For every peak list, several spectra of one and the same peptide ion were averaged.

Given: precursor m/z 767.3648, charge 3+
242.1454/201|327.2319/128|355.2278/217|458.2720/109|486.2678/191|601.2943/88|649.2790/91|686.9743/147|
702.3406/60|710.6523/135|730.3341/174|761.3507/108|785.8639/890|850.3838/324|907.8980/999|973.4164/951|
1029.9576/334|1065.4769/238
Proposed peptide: GIALMDEPSGTVWRPC[Carbamidomethyl]EPER
Confidence: fairly confident
Next best: none close
Modifications: carbamidomethylation on C16
Formula: C98H154N28O32S2
Monoisotopic mass: 2299.0725 Da
Bonds covered: 6 of 19
Stretches of unproven order: G1-I2, P8-R20
Marked peaks: b_3 = 242.1454 | a_4 = 327.2319 | b_4 = 355.2278 | a_5 = 458.2720 | b_5 = 486.2678 | b_6 = 601.2943 | y_17+++ = 686.9743 | a_7 = 702.3406 | y_18+++ = 710.6523 | b_7 = 730.3341 | precursor-H2O+++ = 761.3507 | y_13++ = 785.8639 | y_14++ = 850.3838 | y_15++ = 907.8980 | y_16++ = 973.4164 | y_17++ = 1029.9576 | y_18++ = 1065.4769

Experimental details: The sample under study is from Zea mays. Note that fragmentation was by CID.